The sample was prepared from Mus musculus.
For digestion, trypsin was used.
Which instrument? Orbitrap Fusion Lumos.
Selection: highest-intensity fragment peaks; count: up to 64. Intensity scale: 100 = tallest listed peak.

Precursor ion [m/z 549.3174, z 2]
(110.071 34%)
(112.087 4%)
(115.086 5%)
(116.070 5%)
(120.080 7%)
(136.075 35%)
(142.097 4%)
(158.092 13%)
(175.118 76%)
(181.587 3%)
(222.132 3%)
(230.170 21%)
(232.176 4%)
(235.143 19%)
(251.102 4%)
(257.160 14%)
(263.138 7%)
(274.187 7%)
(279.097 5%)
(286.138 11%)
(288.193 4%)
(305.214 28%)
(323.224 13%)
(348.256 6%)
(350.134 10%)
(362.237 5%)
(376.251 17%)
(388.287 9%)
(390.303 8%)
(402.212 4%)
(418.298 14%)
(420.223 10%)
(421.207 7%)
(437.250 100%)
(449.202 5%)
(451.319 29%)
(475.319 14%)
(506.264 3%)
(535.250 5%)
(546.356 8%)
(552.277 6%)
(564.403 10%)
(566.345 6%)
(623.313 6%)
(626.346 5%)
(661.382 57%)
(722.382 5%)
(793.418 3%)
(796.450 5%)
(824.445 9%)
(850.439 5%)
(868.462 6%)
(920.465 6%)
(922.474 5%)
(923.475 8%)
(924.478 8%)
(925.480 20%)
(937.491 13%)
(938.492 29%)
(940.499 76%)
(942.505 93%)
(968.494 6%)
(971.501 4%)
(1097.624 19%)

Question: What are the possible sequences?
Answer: (tmtpro)-AVADYVR
Reliability: secure
Close rivals: -

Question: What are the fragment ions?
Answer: {"437.250": "y3", "175.118": "y1", "661.382": "b4", "136.075": "immonium Y", "305.214": "intact tag", "1097.624": "prec", "376.251": "b1", "475.319": "b2", "257.160": "y2-NH3", "158.092": "y1-NH3", "286.138": "int(VAD)", "420.223": "y3-NH3", "350.134": "int(ADY)", "824.445": "b5", "546.356": "b3", "274.187": "y2", "348.256": "a1", "552.277": "y4", "623.313": "y5", "722.382": "y6", "449.202": "int(VADY)", "796.450": "a5", "535.250": "y4-NH3", "112.087": "immonium R-NH3"}

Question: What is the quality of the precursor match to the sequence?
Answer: A theoretical m/z of 549.3174 puts the error at +0.1 ppm.

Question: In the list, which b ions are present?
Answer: b1, b2, b3, b4 and b5.

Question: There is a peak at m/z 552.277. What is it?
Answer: At m/z 552.277 the ion is y4, which denotes the last 4 residues (DYVR), charge 1+.

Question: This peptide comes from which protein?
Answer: Constitutive coactivator of PPAR-gamma-like protein 1 (FAM120A, Q6A0A9), residues 285 to 291.